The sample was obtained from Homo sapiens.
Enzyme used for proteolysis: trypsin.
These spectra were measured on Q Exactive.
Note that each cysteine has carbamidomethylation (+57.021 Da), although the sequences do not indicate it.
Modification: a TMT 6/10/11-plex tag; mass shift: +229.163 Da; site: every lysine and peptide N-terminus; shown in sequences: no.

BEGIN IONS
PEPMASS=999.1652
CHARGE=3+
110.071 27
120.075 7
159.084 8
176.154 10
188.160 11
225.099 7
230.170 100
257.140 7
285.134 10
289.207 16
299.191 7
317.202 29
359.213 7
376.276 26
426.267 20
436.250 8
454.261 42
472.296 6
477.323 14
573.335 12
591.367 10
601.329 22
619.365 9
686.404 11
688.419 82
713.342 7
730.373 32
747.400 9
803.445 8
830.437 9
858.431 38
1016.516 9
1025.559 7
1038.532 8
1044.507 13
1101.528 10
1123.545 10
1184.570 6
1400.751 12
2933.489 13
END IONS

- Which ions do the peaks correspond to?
  110.071 Imm-H; 230.170 cleaved tag; 257.140 int HF-CO; 285.134 int HF; 289.207 a1; 317.202 b1; 376.276 y1; 426.267 a2; 436.250 b2-H2O; 454.261 b2; 477.323 y2; 573.335 a3; 591.367 y3; 601.329 b3; 688.419 y4; 730.373 b4; 803.445 y5; 830.437 a5; 858.431 b5; 1016.516 a6; 1044.507 b6; 1101.528 b7; 1184.570 b8-H2O; 1400.751 y10-CH4SO

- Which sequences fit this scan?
  * SHFEQWGTLTDCVVM[Oxidation]RDPNTK [99%]

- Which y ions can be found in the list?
  y1, y2, y3, y4 and y5.